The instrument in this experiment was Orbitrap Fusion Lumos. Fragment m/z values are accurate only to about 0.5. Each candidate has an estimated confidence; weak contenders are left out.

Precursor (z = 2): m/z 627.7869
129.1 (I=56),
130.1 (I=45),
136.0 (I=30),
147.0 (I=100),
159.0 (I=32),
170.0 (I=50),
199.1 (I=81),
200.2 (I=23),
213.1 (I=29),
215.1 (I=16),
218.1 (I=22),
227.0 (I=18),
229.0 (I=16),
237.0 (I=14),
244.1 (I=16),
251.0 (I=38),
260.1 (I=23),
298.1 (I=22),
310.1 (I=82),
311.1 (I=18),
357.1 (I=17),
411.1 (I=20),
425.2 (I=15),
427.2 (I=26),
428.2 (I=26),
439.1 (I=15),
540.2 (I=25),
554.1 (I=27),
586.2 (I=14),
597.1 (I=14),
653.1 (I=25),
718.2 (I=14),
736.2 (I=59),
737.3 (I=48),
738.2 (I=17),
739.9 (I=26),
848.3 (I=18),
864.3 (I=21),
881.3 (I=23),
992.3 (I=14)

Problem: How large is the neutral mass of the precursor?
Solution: Neutral mass: 1253.559 Da; formula: (m/z − 1.00728) × 2.

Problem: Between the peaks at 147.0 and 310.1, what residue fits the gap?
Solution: The gap is 163.1, which matches tyrosine (Y), residue mass 163.1.

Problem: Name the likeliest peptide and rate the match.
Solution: NMQDLVEDYK
Estimated confidence: very likely, 90%
Runners-up: [+42.0106]-ETNKSIES[+79.9663]PK (long shot, 5%)

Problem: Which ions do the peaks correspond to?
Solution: 147.0 is y1, 310.1 is y2, 425.2 is y3, 554.1 is y4, 653.1 is y5, 881.3 is y7, 129.1 is y1-H2O, 864.3 is y7-NH3, 229.0 is b2-NH3, 357.1 is b3-NH3, 218.1 is a2, 136.0 is Imm-Y

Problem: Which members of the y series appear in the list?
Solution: y1, y2, y3, y4, y5 and y7.

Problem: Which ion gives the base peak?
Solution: The ion at m/z 147.0 is y1, corresponding to the last residue (K), charge 1+.

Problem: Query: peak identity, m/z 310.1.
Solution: The ion at m/z 310.1 is y2, corresponding to the last 2 residues (YK), charge 1+.